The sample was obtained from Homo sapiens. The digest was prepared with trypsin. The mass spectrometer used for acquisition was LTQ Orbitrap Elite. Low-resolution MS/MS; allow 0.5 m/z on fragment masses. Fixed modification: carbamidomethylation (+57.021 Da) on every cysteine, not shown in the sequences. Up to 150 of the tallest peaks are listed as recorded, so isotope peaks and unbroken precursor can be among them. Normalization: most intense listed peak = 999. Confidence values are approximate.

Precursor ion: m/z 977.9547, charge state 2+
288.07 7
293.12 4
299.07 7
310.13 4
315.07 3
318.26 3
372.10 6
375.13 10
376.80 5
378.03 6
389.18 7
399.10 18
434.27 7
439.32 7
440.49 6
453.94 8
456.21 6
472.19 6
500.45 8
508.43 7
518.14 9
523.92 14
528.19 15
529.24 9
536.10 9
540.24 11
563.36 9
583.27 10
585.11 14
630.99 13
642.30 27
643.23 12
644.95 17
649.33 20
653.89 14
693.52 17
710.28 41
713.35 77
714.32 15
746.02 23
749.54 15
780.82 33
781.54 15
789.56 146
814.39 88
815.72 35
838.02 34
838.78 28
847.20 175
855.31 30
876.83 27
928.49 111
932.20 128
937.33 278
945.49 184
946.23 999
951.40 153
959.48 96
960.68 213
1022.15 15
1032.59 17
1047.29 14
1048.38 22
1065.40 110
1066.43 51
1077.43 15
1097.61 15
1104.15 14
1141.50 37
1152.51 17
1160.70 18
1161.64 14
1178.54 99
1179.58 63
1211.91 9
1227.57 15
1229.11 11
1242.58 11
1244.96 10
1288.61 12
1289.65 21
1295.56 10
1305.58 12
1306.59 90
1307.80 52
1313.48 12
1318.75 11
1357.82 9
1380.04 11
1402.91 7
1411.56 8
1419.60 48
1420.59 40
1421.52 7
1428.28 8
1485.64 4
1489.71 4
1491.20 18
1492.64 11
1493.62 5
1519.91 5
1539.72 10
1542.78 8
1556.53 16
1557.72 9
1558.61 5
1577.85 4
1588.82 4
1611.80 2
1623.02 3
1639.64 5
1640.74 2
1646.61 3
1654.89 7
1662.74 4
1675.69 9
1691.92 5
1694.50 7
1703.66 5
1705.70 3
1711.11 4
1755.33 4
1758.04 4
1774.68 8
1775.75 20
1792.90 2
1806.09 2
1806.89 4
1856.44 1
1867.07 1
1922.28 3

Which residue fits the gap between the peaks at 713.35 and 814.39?
The residue matching the gap of 101.04 is threonine (T), residue mass 101.05.

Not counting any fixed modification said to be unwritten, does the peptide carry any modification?
Yes - oxidation on M1 and a heavy SILAC label on R17.

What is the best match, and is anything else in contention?
M(+15.99)DDSALQLNHTANEFAR(+6.02) [confident, 99%]

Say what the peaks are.
642.30 y5 | 643.23 y5 M+1 | 649.33 b6 | 710.28 y12++ | 713.35 y6 | 714.32 y6 M+1 | 746.02 y13++ | 789.56 y14++ | 814.39 y7 | 838.02 y15-H2O++ | 847.20 y15++ | 951.40 y8 | 1048.38 y9-NH3 | 1065.40 y9 | 1066.43 y9 M+1 | 1141.50 b10 | 1178.54 y10 | 1179.58 y10 M+1 | 1289.65 y11-NH3 | 1306.59 y11 | 1419.60 y12 | 1420.59 y12 M+1

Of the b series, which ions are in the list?
b6 and b10.